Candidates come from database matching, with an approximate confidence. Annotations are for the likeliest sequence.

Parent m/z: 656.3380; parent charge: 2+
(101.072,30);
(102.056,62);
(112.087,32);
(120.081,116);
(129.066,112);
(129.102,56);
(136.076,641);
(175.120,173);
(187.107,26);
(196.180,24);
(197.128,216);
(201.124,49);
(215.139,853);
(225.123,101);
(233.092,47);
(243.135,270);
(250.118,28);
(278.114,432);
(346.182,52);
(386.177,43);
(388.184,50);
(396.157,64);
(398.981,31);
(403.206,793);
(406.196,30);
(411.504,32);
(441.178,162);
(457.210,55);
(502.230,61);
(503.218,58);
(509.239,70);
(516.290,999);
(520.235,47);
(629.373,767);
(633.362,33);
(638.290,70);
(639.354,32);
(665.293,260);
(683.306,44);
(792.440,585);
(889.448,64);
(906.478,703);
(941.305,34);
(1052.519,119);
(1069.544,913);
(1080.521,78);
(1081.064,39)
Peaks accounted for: y1 = 175.120, y3 = 346.182, y4 = 403.206, y5 = 516.290, y6 = 629.373, y7 = 792.440, y8 = 906.478, y9 = 1069.544, b2 = 243.135, b3 = 406.196, b4 = 520.235, b5 = 683.306, y4-NH3 = 386.177, y8-NH3 = 889.448, y9-NH3 = 1052.519, b2-H2O = 225.123, b3-H2O = 388.184, b4-H2O = 502.230, b4-NH3 = 503.218, b5-H2O = 665.293, a1 = 102.056, a2 = 215.139, internal-YN-CO = 250.118, internal-YN = 278.114, internal-YNY = 441.178, Imm-R-NH3 = 112.087, Imm-Y = 136.076
Assignment: EIYNYLIGGNR
Confidence: confident, 99%
Alternative assignments: none in contention
Calculated monoisotopic mass: 1310.6619 Da; Precursor error: -0.3 ppm; Explained intensity: 87%; Backbone bonds with an ion: 8 of 10; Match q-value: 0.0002; Taxon: Homo sapiens

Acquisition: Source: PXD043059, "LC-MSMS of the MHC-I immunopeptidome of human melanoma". Species sampled: Homo sapiens. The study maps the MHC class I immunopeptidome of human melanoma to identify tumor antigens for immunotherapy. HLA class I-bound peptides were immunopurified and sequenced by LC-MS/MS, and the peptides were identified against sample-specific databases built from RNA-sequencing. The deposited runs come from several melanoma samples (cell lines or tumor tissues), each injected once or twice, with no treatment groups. Sample details: extract: MHC class I immunoprecipitated peptides. Peptides analyzed as is, no protease digest. Which instrument? orbitrap.